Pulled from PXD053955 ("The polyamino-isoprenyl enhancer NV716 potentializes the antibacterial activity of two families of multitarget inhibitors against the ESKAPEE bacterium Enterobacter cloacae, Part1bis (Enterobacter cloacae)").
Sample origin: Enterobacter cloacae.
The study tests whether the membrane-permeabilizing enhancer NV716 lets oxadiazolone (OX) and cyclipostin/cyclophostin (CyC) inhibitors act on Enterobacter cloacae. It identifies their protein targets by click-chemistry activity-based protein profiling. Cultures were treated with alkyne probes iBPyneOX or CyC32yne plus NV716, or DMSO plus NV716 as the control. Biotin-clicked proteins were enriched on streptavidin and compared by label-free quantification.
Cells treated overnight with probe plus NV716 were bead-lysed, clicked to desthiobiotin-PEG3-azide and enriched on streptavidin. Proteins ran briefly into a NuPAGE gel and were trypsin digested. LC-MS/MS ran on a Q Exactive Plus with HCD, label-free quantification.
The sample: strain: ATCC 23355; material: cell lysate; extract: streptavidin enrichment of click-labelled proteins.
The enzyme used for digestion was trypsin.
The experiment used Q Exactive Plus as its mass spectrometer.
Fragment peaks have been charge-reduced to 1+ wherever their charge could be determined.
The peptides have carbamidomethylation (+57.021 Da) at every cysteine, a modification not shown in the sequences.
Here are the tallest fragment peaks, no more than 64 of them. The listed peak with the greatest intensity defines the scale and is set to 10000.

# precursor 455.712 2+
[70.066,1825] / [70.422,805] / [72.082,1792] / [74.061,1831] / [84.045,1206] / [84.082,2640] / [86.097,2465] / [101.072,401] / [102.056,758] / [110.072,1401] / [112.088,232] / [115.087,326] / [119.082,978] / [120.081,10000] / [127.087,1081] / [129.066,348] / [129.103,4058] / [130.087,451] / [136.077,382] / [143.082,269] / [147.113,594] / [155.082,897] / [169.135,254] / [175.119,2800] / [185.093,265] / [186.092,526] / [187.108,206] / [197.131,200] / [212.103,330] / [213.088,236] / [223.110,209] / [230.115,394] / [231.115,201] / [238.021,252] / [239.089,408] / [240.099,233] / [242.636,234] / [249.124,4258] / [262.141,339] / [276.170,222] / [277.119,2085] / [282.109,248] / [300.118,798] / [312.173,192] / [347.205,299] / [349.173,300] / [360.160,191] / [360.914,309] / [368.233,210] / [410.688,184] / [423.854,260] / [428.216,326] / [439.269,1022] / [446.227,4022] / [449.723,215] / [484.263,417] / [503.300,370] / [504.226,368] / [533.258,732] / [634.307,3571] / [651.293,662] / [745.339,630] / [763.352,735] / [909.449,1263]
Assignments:
mz,ion
120.081,imm(F)
249.124,a2
129.103,y1-H2O
446.227,y4
634.307,y6
84.082,imm(K-NH3)
277.119,b2
74.061,imm(T)
70.066,imm(P)
84.045,imm(E-H2O)
300.118,int. PSD
102.056,imm(E)
763.352,y7
533.258,y5
745.339,y7-H2O
147.113,y1
130.087,y1-NH3
262.141,y2
428.216,y4-H2O
349.173,y3
185.093,int. SP
282.109,int. PSD-H2O
360.160,b3-H2O
Putative peptide: FETSPSDK
Conf.: high
Mods: none; Theoretical neutral mass: 909.4080 Da; Intensity explained: 64%; Neutral mass: 909.409 Da